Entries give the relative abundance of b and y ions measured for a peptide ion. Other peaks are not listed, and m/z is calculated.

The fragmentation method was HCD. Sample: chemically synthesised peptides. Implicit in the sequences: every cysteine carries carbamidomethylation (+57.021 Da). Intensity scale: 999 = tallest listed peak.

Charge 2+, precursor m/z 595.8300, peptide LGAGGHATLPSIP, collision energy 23
peak 1075.589 I=999 "b12"
peak 116.071 I=826 "y1"
peak 538.298 I=370 "b12^2+"
peak 962.505 I=341 "b11"
peak 778.421 I=297 "b9"
peak 481.756 I=262 "b11^2+"
peak 413.239 I=117 "y4"
peak 229.155 I=57 "y2"
peak 438.240 I=36 "b10^2+"
peak 665.337 I=31 "b8"
peak 564.289 I=10 "b7"
peak 875.473 I=9 "b10"
peak 526.324 I=8 "y5"
peak 493.252 I=6 "b6"
peak 389.714 I=6 "b9^2+"
peak 316.187 I=5 "y3"
peak 171.113 I=4 "b2"
peak 242.150 I=3 "b3"
peak 949.510 I=3 "y10"

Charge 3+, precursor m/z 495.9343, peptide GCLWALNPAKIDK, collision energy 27
peak 578.330 I=999 "y10^2+"
peak 218.059 I=717 "b2"
peak 634.872 I=713 "y11^2+"
peak 671.409 I=433 "y6"
peak 485.290 I=400 "y9^2+"
peak 969.573 I=252 "y9"
peak 785.452 I=223 "y7"
peak 898.536 I=206 "y8"
peak 331.143 I=164 "b3"
peak 449.771 I=113 "y8^2+"
peak 393.229 I=110 "y7^2+"
peak 336.208 I=76 "y6^2+"
peak 262.140 I=65 "y2"
peak 147.113 I=65 "y1"
peak 375.224 I=46 "y3"
peak 517.223 I=42 "b4"
peak 503.319 I=34 "y4"
peak 588.260 I=30 "b5"
peak 574.356 I=23 "y5"
peak 701.344 I=17 "b6"
peak 1155.652 I=10 "y10"

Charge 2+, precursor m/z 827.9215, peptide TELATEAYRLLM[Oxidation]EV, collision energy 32
peak 231.098 I=999 "b2"
peak 344.182 I=410 "b3"
peak 1240.624 I=284 "y10"
peak 1010.534 I=234 "y8"
peak 1311.661 I=196 "y11"
peak 1139.577 I=179 "y9"
peak 939.497 I=154 "y7"
peak 394.164 I=148 "y3"
peak 1261.679 I=130 "b11"
peak 776.433 I=110 "y6"
peak 1035.510 I=93 "b9"
peak 415.219 I=91 "b4"
peak 1424.745 I=76 "y12"
peak 1148.595 I=69 "b10"
peak 1408.714 I=41 "b12"
peak 247.129 I=25 "y2"
peak 518.259 I=24 "b9^2+"
peak 516.266 I=22 "b5"
peak 507.248 I=21 "y4"
peak 574.801 I=16 "b10^2+"
peak 118.086 I=13 "y1"
peak 716.346 I=12 "b7"
peak 620.332 I=10 "y5"
peak 631.343 I=5 "b11^2+"